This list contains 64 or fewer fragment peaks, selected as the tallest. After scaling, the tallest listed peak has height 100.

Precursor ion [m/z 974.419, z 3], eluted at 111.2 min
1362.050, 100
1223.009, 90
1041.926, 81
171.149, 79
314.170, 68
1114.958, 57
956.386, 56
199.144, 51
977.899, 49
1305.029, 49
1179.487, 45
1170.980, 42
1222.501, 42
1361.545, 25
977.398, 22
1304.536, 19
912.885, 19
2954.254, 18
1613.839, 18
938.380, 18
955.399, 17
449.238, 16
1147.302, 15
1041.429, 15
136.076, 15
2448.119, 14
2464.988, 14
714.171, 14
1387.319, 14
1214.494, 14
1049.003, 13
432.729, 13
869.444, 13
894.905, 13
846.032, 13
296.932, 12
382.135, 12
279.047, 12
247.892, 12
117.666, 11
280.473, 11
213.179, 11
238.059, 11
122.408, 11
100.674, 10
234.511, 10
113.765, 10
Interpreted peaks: 136.076 -> imm. Y, 171.149 -> a2, 199.144 -> b2, 314.170 -> b3, 912.885 -> y17 2+, 977.398 -> y18 2+, 977.899 -> y18 2+ iso1, 1041.429 -> y19 2+, 1041.926 -> y19 2+ iso1, 1114.958 -> y20 2+, 1222.501 -> y22 2+, 1223.009 -> y22 2+ iso1, 1361.545 -> y24 2+, 1362.050 -> y24 2+ iso1
Interpretation: VVDYSQFQESDDADEDYGRDSGPPTK with an M+1 precursor - weak, 55%; alternatively VVDYSQ(+0.98)FQESDDADEDYGRDSGPPTK - very weak, 35%
The extra dalton could be deamidation or an isotope peak.
Source protein: Nuclear ubiquitous casein and cyclin-dependent kinase substrate 1 (NUCKS1, Q9H1E3) | Protein positions: 10-35 | Precursor neutral mass: 2920.235 Da (M+1 peak)

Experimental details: The sample derives from Homo sapiens. Experimental condition: material: cells; strain: 143B.TK- and its rho0 derivative (mixed); method: SILAC labelling, Q Exactive; silac mix: rho0 cells versus parental 143B.TK- cells. The digesting enzyme was trypsin. Frag. method: HCD.